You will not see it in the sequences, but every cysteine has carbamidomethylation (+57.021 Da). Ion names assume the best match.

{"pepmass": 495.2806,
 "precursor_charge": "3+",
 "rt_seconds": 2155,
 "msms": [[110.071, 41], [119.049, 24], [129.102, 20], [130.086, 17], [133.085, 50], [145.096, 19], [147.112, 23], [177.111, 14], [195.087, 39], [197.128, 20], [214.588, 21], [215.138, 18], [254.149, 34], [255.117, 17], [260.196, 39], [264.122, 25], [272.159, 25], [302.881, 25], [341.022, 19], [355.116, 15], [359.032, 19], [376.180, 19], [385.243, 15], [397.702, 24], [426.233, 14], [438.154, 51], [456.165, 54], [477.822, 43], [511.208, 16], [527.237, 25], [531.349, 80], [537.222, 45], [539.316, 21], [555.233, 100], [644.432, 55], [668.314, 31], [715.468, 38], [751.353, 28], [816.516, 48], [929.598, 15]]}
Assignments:
  110.07 imm(H)
  129.10 y1-H2O
  130.09 y1-NH3
  147.11 y1
  195.09 b2
  197.13 internal LT-H2O
  215.14 internal LT
  254.15 internal LGT-H2O
  260.20 y2
  272.16 internal LGT
  355.12 b3
  376.18 b7-H2O^2+
  385.24 internal VLTA
  438.15 b4-H2O
  456.17 b4
  527.24 a5
  531.35 y5
  537.22 b5-H2O
  555.23 b5
  644.43 y6
  668.31 b6
  715.47 y7
  751.35 b7-H2O
  816.52 y8
  929.60 y9
Possible identities:
#1 HGCTVLTALGTILK | 0.99
PTMs: only the fixed ones; Formula: C65H114N18O19S; Mass error: -1.9 ppm; Organism: Mus musculus; Precursor neutral mass: 1482.820 Da

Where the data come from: The sample analysed here came from Mus musculus. Conditions of this sample: treatment: anti-DBT antibody pull-down. Digestion was done with trypsin. Data were collected with HCD fragmentation on Q Exactive.